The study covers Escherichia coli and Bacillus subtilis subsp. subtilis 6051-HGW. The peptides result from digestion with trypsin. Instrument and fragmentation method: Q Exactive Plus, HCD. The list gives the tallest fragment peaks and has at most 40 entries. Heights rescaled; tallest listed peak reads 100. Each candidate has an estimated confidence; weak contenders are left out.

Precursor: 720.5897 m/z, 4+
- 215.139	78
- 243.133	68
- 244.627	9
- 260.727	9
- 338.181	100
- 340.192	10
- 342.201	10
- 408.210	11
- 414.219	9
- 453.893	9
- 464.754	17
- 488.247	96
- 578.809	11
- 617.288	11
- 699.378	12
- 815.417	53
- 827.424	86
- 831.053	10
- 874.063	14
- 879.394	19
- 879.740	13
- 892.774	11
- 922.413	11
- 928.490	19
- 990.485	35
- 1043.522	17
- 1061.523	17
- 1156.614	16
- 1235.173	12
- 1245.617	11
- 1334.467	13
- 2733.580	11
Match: GMM[+15.9949]TTVHSYTNDQQILDLPHKDYR - 55% / GM[+15.9949]MTTVHSYTNDQQILDLPHKDYR - 35%
Too few site-determining ions to place the modification firmly.
Protein: Glyceraldehyde-3-phosphate dehydrogenase 1 (gapA, P09124)
Position in protein: 173-196
Organism: Bacillus subtilis
Neutral mass: 2878.330 Da
Ion assignments (top candidate):
- 215.139	78 none
- 243.133	68 none
- 244.627	9 none
- 260.727	9 none
- 338.181	100 y2
- 340.192	10 none
- 342.201	10 ILD internal
- 408.210	11 y6 2+
- 414.219	9 none
- 453.893	9 none
- 464.754	17 y7 2+
- 488.247	96 none
- 578.809	11 y9 2+
- 617.288	11 none
- 699.378	12 y11 2+
- 815.417	53 y6
- 827.424	86 none
- 831.053	10 none
- 874.063	14 none
- 879.394	19 none
- 879.740	13 none
- 892.774	11 none
- 922.413	11 none
- 928.490	19 y7
- 990.485	35 none
- 1043.522	17 y8
- 1061.523	17 none
- 1156.614	16 y9
- 1235.173	12 none
- 1245.617	11 none
- 1334.467	13 none
- 2733.580	11 none